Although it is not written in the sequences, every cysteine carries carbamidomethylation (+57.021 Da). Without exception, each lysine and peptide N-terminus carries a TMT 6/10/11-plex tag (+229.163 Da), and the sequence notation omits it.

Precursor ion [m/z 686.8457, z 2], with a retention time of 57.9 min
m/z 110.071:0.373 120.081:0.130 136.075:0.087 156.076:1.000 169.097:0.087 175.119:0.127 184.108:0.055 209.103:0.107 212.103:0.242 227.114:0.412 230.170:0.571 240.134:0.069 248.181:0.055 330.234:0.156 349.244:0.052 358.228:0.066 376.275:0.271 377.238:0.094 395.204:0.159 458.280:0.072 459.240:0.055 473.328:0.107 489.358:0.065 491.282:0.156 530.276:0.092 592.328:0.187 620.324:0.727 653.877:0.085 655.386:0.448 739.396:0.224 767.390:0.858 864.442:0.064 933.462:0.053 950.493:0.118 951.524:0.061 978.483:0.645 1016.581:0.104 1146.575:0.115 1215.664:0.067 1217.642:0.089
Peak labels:
110.071: H immonium
120.081: F immonium
156.076: y1+
169.097: int(PA)
184.108: int(PN-CO)
209.103: y2-H2O+
212.103: int(PN)
227.114: y2+
230.170: tag ion
240.134: int(PAA)
349.244: a1+
377.238: b1+
395.204: y4+
491.282: b2+
592.328: a3+
620.324: b3+
739.396: a4+
767.390: b4+
864.442: b5+
950.493: a6+
978.483: b6+
1146.575: b8+
Proposed peptides:
  FNEFPNPAAH (confidence 0.99)
Modified residues: only the fixed ones
Chemical formula: C61[13C]4H90N15[15N]O17
Mass error: -0.4 ppm
Intensity explained: 76%
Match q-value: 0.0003
Specificity: one end was not made by the enzyme
Order not shown by the fragments: P7-A8

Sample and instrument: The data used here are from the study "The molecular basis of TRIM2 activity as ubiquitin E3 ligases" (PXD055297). The study covers Homo sapiens and Mus musculus. Experimental condition: method: TMT isobaric labelling, high pH reversed-phase fractionation, nanoLC-MS/MS DDA; fraction: fraction 11. The enzyme used for digestion was trypsin. These are HCD spectra.